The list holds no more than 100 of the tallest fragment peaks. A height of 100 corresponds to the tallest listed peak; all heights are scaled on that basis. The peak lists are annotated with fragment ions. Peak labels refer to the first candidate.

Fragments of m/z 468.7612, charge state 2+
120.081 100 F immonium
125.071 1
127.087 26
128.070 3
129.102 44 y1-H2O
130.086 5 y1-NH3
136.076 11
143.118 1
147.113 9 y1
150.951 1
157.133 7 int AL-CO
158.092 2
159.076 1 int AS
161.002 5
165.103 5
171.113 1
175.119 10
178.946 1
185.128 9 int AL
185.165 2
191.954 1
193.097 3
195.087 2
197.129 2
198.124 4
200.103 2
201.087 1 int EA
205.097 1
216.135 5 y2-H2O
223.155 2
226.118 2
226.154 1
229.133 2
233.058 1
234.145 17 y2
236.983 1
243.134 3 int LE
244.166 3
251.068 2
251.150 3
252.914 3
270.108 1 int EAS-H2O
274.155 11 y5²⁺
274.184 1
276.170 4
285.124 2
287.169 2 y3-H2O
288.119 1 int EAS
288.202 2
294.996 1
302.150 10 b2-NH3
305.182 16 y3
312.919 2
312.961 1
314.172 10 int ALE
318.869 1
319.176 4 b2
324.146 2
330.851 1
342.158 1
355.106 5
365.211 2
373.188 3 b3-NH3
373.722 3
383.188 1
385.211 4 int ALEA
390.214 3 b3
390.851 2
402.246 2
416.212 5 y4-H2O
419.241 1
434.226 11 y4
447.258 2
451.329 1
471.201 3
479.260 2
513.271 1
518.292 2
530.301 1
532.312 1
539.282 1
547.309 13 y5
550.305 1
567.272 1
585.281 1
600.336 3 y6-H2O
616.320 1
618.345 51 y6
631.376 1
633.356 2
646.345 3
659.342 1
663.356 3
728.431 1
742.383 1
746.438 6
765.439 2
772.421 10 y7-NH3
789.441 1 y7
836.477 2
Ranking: {"FK[Carbamyl]ALEASK": "tentative, 55%", "[Carbamyl]-FKALEASK": "speculative, 35%"}
The peaks do not settle the modification site.
Protein match: 3-hydroxyacyl-CoA dehydrogenase (GCM10007049_11080, A0A918PRJ7)
Position in protein: 336-343
Observed mass: 935.508 Da

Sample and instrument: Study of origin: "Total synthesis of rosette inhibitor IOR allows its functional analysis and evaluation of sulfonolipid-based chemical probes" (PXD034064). Digestion: trypsin.